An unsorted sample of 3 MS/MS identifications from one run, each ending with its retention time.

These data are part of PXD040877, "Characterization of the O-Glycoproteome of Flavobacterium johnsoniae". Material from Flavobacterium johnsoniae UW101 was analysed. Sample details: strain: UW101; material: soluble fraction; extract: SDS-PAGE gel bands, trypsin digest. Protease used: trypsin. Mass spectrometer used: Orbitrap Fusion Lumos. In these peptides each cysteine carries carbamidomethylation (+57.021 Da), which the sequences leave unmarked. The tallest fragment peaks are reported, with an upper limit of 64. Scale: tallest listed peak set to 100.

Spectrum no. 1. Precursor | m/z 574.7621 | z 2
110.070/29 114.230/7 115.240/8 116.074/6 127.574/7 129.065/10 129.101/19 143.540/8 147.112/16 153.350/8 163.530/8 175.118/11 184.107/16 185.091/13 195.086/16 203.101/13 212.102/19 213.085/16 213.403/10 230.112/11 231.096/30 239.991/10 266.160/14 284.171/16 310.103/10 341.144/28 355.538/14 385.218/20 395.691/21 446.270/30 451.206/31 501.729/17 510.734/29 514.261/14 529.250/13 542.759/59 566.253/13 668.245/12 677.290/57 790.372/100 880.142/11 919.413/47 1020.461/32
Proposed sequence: GATELM[Dioxidation]ETHK (confidence 90%)
Matched peaks:
110.070/29[Imm-H] 114.230/7[unknown] 115.240/8[unknown] 116.074/6[unknown] 127.574/7[unknown] 129.065/10[b2] 129.101/19[y1-H2O] 143.540/8[unknown] 147.112/16[y1] 153.350/8[unknown] 163.530/8[unknown] 175.118/11[unknown] 184.107/16[unknown] 185.091/13[unknown] 195.086/16[unknown] 203.101/13[internal TE-CO] 212.102/19[b3-H2O] 213.085/16[internal TE-H2O] 213.403/10[unknown] 230.112/11[b3] 231.096/30[internal TE] 239.991/10[unknown] 266.160/14[y2-H2O] 284.171/16[y2] 310.103/10[unknown] 341.144/28[b4-H2O] 355.538/14[unknown] 385.218/20[y3] 395.691/21[y6^2] 446.270/30[unknown] 451.206/31[y7-H2O^2] 501.729/17[y8-H2O^2] 510.734/29[y8^2] 514.261/14[y4] 529.250/13[unknown] 542.759/59[unknown] 566.253/13[prec-NH3^2] 668.245/12[unknown] 677.290/57[y5] 790.372/100[y6] 880.142/11[unknown] 919.413/47[y7] 1020.461/32[y8]
tR = 17.7 min

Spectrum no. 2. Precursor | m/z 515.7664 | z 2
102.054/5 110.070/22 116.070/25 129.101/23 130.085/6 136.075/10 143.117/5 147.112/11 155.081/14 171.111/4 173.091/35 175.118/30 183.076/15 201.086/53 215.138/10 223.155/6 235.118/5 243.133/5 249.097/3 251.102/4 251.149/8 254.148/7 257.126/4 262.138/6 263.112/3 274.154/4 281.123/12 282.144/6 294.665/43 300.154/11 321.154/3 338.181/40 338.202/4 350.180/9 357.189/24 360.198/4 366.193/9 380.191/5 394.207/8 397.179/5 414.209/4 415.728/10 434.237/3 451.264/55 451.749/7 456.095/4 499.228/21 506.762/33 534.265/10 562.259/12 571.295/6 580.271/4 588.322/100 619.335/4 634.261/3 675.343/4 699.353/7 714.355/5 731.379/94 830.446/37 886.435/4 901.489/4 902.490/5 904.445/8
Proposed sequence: EAVE[Methyl]HIYR (confidence 90%)
Matched peaks:
102.054/5[a1] 110.070/22[Imm-H] 116.070/25[unknown] 129.101/23[unknown] 130.085/6[unknown] 136.075/10[Imm-Y] 143.117/5[internal AV-CO] 147.112/11[unknown] 155.081/14[unknown] 171.111/4[internal AV] 173.091/35[a2] 175.118/30[y1] 183.076/15[b2-H2O] 201.086/53[b2] 215.138/10[internal VE[Methyl]-CO] 223.155/6[internal HI-CO] 235.118/5[unknown] 243.133/5[internal VE[Methyl]] 249.097/3[unknown] 251.102/4[unknown] 251.149/8[internal HI] 254.148/7[unknown] 257.126/4[unknown] 262.138/6[unknown] 263.112/3[internal E[Methyl]H-H2O] 274.154/4[unknown] 281.123/12[internal E[Methyl]H] 282.144/6[b3-H2O] 294.665/43[y4^2] 300.154/11[b3] 321.154/3[y2-NH3] 338.181/40[y2] 338.202/4[unknown] 350.180/9[unknown] 357.189/24[y5-H2O^2] 360.198/4[unknown] 366.193/9[y5^2] 380.191/5[internal VE[Methyl]H] 394.207/8[internal E[Methyl]HI] 397.179/5[unknown] 414.209/4[internal HIY] 415.728/10[y6^2] 434.237/3[y3-NH3] 451.264/55[y3] 451.749/7[unknown] 456.095/4[unknown] 499.228/21[unknown] 506.762/33[prec-H2O^2] 534.265/10[unknown] 562.259/12[b5-H2O] 571.295/6[y4-NH3] 580.271/4[b5] 588.322/100[y4] 619.335/4[unknown] 634.261/3[unknown] 675.343/4[b6-H2O] 699.353/7[unknown] 714.355/5[y5-NH3] 731.379/94[y5] 830.446/37[y6] 886.435/4[unknown] 901.489/4[y7] 902.490/5[y7 M+1] 904.445/8[unknown]
tR = 22.9 min

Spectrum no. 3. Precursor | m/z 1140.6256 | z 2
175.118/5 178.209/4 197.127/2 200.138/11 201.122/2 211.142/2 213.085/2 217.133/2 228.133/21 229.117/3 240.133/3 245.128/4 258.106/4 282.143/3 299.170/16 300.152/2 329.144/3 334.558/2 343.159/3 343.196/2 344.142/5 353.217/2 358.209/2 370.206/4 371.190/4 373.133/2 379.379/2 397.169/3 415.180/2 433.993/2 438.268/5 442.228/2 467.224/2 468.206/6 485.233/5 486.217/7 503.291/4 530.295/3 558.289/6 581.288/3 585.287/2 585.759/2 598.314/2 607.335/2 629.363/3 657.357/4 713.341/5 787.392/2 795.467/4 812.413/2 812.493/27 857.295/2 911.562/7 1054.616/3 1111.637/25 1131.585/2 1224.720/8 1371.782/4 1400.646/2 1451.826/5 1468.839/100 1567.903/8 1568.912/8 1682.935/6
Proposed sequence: NLAADLDVPFLGE[Methyl]VPIVQSIR (confidence 90%)
Matched peaks:
175.118/5[y1] 178.209/4[unknown] 197.127/2[internal VP] 200.138/11[a2] 201.122/2[internal SI] 211.142/2[internal PI] 213.085/2[unknown] 217.133/2[internal PF-CO] 228.133/21[b2] 229.117/3[internal DL] 240.133/3[unknown] 245.128/4[internal PF] 258.106/4[internal AAD] 282.143/3[b3-NH3] 299.170/16[b3] 300.152/2[internal ADL] 329.144/3[unknown] 334.558/2[unknown] 343.159/3[unknown] 343.196/2[unknown] 344.142/5[internal DLD] 353.217/2[unknown] 358.209/2[y3-NH3] 370.206/4[b4] 371.190/4[internal LAAD] 373.133/2[unknown] 379.379/2[unknown] 397.169/3[unknown] 415.180/2[internal ADLD] 433.993/2[unknown] 438.268/5[internal PIVQ] 442.228/2[unknown] 467.224/2[b5-H2O] 468.206/6[b5-NH3] 485.233/5[b5] 486.217/7[unknown] 503.291/4[y4] 530.295/3[unknown] 558.289/6[internal PFLGE[Methyl]] 581.288/3[b6-NH3] 585.287/2[unknown] 585.759/2[unknown] 598.314/2[b6] 607.335/2[unknown] 629.363/3[unknown] 657.357/4[internal PFLGE[Methyl]V] 713.341/5[b7] 787.392/2[unknown] 795.467/4[y7-NH3] 812.413/2[b8] 812.493/27[y7] 857.295/2[unknown] 911.562/7[y8] 1054.616/3[y9] 1111.637/25[y10] 1131.585/2[unknown] 1224.720/8[y11] 1371.782/4[y12] 1400.646/2[unknown] 1451.826/5[y13-NH3] 1468.839/100[y13] 1567.903/8[y14] 1568.912/8[y14 M+1] 1682.935/6[y15]
tR = 52.2 min